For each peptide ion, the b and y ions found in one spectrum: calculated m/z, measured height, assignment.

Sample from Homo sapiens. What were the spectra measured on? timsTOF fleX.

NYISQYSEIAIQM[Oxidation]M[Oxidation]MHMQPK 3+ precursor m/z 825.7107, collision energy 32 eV
* 278.114;875 (b2)
* 372.224;945 (y3)
* 391.198;746 (b3)
* 478.230;756 (b4)
* 597.250;448 (y9²⁺)
* 606.288;209 (b5)
* 653.792;363 (y10²⁺)
* 689.311;338 (y11²⁺)
* 769.352;318 (b6)
* 771.364;378 (y6)
* 810.374;189 (y13²⁺)
* 853.890;363 (y14²⁺)
* 856.384;383 (b7)
* 935.422;373 (y15²⁺)
* 985.426;353 (b8)
* 999.451;582 (y16²⁺)
* 1042.967;1000 (y17²⁺)
* 1065.435;194 (y8)
* 1099.509;1000 (y18²⁺)
* 1169.547;199 (b10)
* 1181.041;333 (y19²⁺)
* 1282.631;55 (b11)
* 1306.578;259 (y10)
* 1377.615;289 (y11)
* 1490.699;234 (y12)

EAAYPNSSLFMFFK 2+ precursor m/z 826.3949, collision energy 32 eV
* 272.124;754 (b3)
* 572.290;1000 (y4)
* 820.347;193 (b8)
* 1120.550;667 (y9)
* 1217.602;158 (y10)
* 1380.666;649 (y11)

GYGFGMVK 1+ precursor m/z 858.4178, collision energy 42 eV
* 221.092;843 (b2)
* 246.181;783 (y2)
* 377.222;574 (y3)
* 434.243;1000 (y4)
* 482.203;443 (b5)
* 581.312;443 (y5)
* 613.244;530 (b6)
* 638.333;461 (y6)
* 712.312;696 (b7)

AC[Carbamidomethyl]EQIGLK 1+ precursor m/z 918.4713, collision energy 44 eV
* 430.302;596 (y4)
* 489.176;1000 (b4)
* 558.361;494 (y5)
* 602.260;423 (b5)
* 659.282;135 (b6)
* 687.404;333 (y6)
* 772.366;295 (b7)

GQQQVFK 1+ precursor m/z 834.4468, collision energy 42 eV
* 393.250;369 (y3)
* 442.204;1000 (b4)
* 521.308;435 (y4)
* 541.273;327 (b5)
* 649.367;506 (y5)
* 688.341;494 (b6)
* 777.425;161 (y6)

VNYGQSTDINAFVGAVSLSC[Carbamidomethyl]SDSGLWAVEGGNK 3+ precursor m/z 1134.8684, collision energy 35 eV
* 375.199;1000 (y4)
* 504.241;400 (y5)
* 562.262;72 (b5)
* 603.310;792 (y6)
* 649.294;296 (b6)
* 674.347;512 (y7)
* 860.426;432 (y8)
* 933.439;568 (y18²⁺)
* 968.957;728 (y19²⁺)
* 997.468;704 (y20²⁺)
* 1047.002;160 (y21²⁺)
* 1092.496;600 (b10)
* 1117.564;72 (y11)
* 1120.536;656 (y22²⁺)
* 1163.533;800 (b11)
* 1213.076;432 (y24²⁺)
* 1479.653;456 (y14)
* 1566.685;224 (y15)

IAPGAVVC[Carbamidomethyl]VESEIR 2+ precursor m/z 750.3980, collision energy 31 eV
* 282.181;537 (b3)
* 288.203;754 (y2)
* 410.240;1000 (b5)
* 417.246;328 (y3)
* 509.308;396 (b6)
* 608.377;485 (b7)
* 633.320;224 (y5)
* 732.389;82 (y6)
* 867.476;545 (b9)
* 892.419;873 (y7)
* 991.488;746 (y8)
* 996.518;455 (b10)
* 1090.556;313 (y9)
* 1218.615;373 (y11)

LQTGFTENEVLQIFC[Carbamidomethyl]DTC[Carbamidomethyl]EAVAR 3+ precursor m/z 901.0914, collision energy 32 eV
* 242.150;488 (b2)
* 246.156;536 (y2)
* 345.224;344 (y3)
* 416.262;520 (y4)
* 541.224;784 (y9²⁺)
* 545.304;480 (y5)
* 547.287;328 (b5)
* 614.758;672 (y10²⁺)
* 648.335;480 (b6)
* 671.300;1000 (y11²⁺)
* 705.335;560 (y6)
* 735.329;808 (y12²⁺)
* 777.378;88 (b7)
* 791.871;520 (y13²⁺)
* 806.383;552 (y7)
* 921.409;664 (y8)
* 1020.463;512 (b9)
* 1077.993;264 (y18²⁺)
* 1081.440;72 (y9)
* 1119.532;72 (b10)
* 1180.038;680 (y20²⁺)
* 1228.509;144 (y10)
* 1230.562;680 (y21²⁺)
* 1232.616;312 (b11)
* 1294.591;72 (y22²⁺)
* 1360.674;344 (b12)
* 1620.827;328 (b14)

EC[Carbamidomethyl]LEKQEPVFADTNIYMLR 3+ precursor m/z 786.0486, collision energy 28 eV
* 507.732;504 (b8²⁺)
* 532.207;478 (b4)
* 548.776;409 (y9²⁺)
* 557.266;548 (b9²⁺)
* 582.307;304 (y4)
* 622.311;696 (y10²⁺)
* 630.800;696 (b10²⁺)
* 666.319;522 (b11²⁺)
* 720.371;809 (y12²⁺)
* 723.832;730 (b12²⁺)
* 774.356;1000 (b13²⁺)
* 809.434;217 (y6)
* 831.377;548 (b14²⁺)
* 887.919;461 (b15²⁺)
* 910.482;174 (y7)
* 917.403;496 (b7)
* 1025.508;365 (y8)
* 1096.546;252 (y9)
* 1243.614;435 (y10)

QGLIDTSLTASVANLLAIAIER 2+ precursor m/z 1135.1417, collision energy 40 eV
* 488.283;839 (y4)
* 601.367;946 (y5)
* 785.488;643 (y7)
* 828.446;625 (b8)
* 929.494;875 (b9)
* 1000.531;1000 (b10)
* 1012.615;607 (y9)
* 1083.652;428 (y10)
* 1186.631;696 (b12)
* 1269.753;536 (y12)
* 1441.837;214 (y14)

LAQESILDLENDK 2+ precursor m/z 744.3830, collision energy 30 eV
* 313.187;750 (b3)
* 376.183;889 (y3)
* 442.230;507 (b4)
* 505.225;1000 (y4)
* 529.262;569 (b5)
* 618.309;410 (y5)
* 642.346;493 (b6)
* 733.336;750 (y6)
* 755.430;542 (b7)
* 846.420;917 (y7)
* 870.457;500 (b8)
* 959.504;951 (y8)
* 983.541;368 (b9)
* 1046.536;354 (y9)
* 1112.583;69 (b10)
* 1175.579;125 (y10)
* 1303.638;431 (y11)
* 1341.653;299 (b12)
* 1374.675;167 (y12)

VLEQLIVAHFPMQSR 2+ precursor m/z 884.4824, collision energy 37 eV
* 262.151;1000 (y2)
* 470.261;373 (b4)
* 583.345;522 (b5)
* 618.303;328 (y5)
* 696.429;269 (b6)
* 765.371;373 (y6)
* 795.497;172 (b7)
* 866.535;299 (b8)
* 902.430;903 (y7)
* 973.467;194 (y8)
* 1003.594;410 (b9)
* 1072.536;149 (y9)
* 1150.662;418 (b10)
* 1185.620;164 (y10)
* 1298.704;321 (y11)

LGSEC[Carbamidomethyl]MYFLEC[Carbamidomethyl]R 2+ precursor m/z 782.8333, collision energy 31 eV
* 335.150;835 (y2)
* 387.187;474 (b4)
* 464.192;711 (y3)
* 547.218;412 (b5)
* 577.276;330 (y4)
* 678.259;381 (b6)
* 724.345;1000 (y5)
* 841.322;495 (b7)
* 887.408;701 (y6)
* 988.390;371 (b8)
* 1018.448;217 (y7)
* 1101.474;598 (b9)
* 1178.479;237 (y8)
* 1230.517;217 (b10)
* 1390.548;464 (b11)
* 1451.575;134 (y11)